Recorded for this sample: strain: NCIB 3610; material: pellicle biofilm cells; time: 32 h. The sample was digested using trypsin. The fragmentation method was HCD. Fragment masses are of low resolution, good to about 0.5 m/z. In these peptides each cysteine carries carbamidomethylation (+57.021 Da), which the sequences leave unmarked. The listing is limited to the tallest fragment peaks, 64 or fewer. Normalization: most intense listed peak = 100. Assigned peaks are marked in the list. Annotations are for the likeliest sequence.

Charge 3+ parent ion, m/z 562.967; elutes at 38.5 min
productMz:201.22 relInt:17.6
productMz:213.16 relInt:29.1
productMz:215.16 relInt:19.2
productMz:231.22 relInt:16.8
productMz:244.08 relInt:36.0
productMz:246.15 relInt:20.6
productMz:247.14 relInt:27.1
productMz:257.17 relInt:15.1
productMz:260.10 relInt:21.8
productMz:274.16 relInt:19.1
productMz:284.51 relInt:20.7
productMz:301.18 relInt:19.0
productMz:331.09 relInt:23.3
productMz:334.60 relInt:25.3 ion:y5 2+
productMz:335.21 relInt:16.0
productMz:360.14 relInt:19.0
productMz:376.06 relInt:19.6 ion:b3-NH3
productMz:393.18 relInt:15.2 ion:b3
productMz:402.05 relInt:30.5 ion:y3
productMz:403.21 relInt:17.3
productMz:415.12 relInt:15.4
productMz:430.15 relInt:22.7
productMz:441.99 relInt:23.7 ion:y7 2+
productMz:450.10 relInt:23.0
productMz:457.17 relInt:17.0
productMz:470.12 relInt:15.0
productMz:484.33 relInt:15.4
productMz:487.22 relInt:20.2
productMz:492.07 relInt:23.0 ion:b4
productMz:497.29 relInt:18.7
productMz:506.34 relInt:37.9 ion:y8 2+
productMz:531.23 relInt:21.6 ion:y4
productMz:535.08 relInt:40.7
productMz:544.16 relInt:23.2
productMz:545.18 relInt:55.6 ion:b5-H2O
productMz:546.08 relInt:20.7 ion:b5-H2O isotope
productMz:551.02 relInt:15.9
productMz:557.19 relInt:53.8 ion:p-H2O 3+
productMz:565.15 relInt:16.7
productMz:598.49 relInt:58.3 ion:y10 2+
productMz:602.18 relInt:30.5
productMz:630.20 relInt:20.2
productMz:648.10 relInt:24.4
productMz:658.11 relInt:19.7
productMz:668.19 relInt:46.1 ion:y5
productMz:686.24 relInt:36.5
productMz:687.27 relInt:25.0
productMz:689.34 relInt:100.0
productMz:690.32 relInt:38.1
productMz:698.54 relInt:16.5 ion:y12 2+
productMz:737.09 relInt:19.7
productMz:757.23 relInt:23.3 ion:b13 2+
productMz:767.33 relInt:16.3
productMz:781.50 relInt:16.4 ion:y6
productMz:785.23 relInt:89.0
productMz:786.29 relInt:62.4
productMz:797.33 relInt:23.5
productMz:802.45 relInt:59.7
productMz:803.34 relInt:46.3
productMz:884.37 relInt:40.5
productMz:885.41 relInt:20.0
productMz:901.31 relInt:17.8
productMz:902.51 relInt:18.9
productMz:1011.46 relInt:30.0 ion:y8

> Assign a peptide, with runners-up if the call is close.
QYTVAIETLHENLR 99%

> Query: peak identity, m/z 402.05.
That peak, m/z 402.05, is y3: the last 3 residues (NLR), charge 1+.

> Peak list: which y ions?
y3, y4, y5, y6, y7, y8, y10 and y12.